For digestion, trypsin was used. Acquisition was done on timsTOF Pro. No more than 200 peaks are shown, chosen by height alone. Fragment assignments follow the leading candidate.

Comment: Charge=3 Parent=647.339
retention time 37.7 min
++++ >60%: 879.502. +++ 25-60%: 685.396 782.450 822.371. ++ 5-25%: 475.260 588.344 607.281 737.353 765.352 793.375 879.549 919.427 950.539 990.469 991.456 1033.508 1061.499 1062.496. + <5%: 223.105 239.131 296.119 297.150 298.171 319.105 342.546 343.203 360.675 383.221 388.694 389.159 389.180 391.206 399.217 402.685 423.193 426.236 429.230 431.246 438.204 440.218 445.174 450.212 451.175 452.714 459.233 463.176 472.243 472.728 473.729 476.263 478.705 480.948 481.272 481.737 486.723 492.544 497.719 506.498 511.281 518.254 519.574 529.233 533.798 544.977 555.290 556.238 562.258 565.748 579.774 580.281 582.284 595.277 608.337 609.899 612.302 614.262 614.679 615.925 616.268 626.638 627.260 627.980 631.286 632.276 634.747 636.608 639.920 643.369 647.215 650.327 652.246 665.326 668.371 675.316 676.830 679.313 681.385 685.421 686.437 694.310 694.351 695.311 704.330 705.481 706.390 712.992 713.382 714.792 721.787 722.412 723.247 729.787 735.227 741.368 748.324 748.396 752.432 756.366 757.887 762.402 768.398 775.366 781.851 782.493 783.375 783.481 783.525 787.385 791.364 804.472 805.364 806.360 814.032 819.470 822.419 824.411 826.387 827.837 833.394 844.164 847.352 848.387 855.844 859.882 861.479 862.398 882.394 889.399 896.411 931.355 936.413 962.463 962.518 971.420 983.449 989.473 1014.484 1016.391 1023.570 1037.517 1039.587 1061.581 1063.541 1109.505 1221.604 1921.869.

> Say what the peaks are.
343.203 is y7^2+; 402.685 is b8-H2O^2+; 431.246 is y9-H2O^2+; 475.260 is y5; 486.723 is b10-H2O^2+; 579.774 is b12^2+; 580.281 is b12^2+ iso1; 588.344 is y6; 607.281 is b5; 668.371 is y7-NH3; 676.830 is b14^2+; 685.396 is y7; 694.310 is b6; 695.311 is b6 iso1; 737.353 is a7; 748.324 is b7-NH3; 765.352 is b7; 782.450 is y8; 822.371 is b8; 879.502 is y9; 919.427 is b9; 950.539 is y10; 962.463 is a10; 990.469 is b10; 1033.508 is a11; 1061.499 is b11; 1062.496 is b11 iso1

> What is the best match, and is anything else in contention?
GRETYSAGPAAPPPISGGVR
Chance of being right: 0.99
Close rivals: -

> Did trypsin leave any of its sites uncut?
Number missed: 1, directly after R2.